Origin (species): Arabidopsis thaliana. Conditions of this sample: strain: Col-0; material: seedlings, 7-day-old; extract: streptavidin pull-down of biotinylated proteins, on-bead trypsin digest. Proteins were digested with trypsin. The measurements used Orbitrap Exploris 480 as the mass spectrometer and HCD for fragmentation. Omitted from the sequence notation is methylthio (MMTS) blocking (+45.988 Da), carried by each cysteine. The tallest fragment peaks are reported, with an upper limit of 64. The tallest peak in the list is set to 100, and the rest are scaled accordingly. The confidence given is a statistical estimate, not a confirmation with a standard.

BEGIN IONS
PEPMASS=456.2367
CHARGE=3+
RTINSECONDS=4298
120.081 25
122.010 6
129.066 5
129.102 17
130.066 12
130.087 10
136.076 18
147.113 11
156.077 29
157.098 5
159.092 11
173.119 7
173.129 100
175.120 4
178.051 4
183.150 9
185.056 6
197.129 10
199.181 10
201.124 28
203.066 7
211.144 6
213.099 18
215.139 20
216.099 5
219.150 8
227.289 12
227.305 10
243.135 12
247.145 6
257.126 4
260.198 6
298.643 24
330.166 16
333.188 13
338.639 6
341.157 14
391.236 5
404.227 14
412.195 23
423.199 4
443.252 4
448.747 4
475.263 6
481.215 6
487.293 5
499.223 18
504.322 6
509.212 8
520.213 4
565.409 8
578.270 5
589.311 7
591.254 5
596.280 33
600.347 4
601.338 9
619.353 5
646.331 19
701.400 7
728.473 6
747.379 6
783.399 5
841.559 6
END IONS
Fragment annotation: 129.066: int(AG), 156.077: y1, 173.129: a2, 197.129: int(LT-H2O), 201.124: b2, 213.099: y2, 215.139: int(LT), 216.099: int(TN), 243.135: int(LE), 257.126: int(AGAG), 298.643: y7 2+, 330.166: b3, 341.157: y4, 412.195: y5, 443.252: b4, 481.215: y6-H2O, 499.223: y6, 578.270: y7-H2O, 596.280: y7
Peptide call: SLELLTNPSAGAGH (99%)
Chemical formula: C58H95N17O21
Calculated mass: 1365.6888 Da
Mass error: -0.4 ppm
Cleavages seen: 9 of 13
Measured neutral mass: 1365.688 Da
Residues the ladder does not order: S1-L2, L5-N7, G11-A12